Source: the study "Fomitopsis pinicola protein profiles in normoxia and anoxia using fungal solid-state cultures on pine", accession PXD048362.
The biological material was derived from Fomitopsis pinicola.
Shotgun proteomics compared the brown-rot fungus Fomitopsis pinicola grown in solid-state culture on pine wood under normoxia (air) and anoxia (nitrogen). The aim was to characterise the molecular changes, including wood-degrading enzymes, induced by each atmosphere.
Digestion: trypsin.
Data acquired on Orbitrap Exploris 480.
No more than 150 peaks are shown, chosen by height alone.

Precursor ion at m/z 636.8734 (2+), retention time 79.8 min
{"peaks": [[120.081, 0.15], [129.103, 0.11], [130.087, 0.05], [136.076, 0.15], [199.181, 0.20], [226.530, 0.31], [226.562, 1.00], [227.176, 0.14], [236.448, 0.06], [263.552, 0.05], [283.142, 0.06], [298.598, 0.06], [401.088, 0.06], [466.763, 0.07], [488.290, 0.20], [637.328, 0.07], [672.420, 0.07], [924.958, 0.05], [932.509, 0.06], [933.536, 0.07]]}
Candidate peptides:
#1 LINPYAIPMLK (90%)
Formula: C61H101N13O14S
Error: +0.8 ppm
Backbone bonds with an ion: 4 of 10
Neutral mass: 1271.732 Da
Order not fixed by the main ion series: P4-Y5, A6-I7, P8-K11
Peak labels: 129.10 -> y1-H2O, 130.09 -> y1-NH3, 136.08 -> Imm-Y, 199.18 -> a2, 227.18 -> b2, 466.76 -> y8^2, 488.29 -> y4, 672.42 -> y6, 932.51 -> y8